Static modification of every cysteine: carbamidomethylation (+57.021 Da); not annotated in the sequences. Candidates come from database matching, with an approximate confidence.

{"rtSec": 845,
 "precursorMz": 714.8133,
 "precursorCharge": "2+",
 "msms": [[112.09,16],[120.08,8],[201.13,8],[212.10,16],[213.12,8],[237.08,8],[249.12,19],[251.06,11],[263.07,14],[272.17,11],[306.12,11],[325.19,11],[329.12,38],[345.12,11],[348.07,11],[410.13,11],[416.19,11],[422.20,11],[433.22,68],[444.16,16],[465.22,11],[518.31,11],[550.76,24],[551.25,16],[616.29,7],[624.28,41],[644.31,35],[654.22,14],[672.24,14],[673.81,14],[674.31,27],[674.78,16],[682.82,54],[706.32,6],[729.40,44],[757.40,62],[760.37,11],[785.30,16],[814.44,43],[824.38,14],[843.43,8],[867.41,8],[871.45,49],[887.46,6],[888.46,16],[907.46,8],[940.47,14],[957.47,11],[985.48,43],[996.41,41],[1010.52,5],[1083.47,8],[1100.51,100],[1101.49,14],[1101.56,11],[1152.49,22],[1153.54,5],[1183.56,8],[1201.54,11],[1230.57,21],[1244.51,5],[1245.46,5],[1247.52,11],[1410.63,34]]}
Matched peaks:
  329.12 y2+ +M[+15.9949]Y
  996.41 y9+
  433.22 b3+ +FER
  644.31 b5+ +PN
  757.40 b6+ +L
  871.45 b8+ +GG
  985.48 b9+ +N
  1100.51 b10+ +D
  550.76 b10++
  624.28 b11++ +M[+15.9949]
  654.22 y6-H2O+
  416.19 b3-NH3+
  249.12 a2+
  682.82 parent-CH4SO++
  325.19 internal-PNL
  112.09 imm. R-NH3
  120.08 imm. F
Call: FERPNLGGNDM[+15.9949]Y (99%)
Formula: C61H89N17O21S
Monoisotopic mass: 1427.6140 Da
Error: -1.3 ppm
Bonds covered: 7 of 11
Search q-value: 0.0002
Precursor neutral mass: 1427.612 Da
Termini: one end was not made by the enzyme
Residues the ladder does not order: F1-R3, P4-N5

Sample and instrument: Sample conditions: organism: Physcomitrella patens. Protein digestion was performed with trypsin. Recorded on TripleTOF 5600.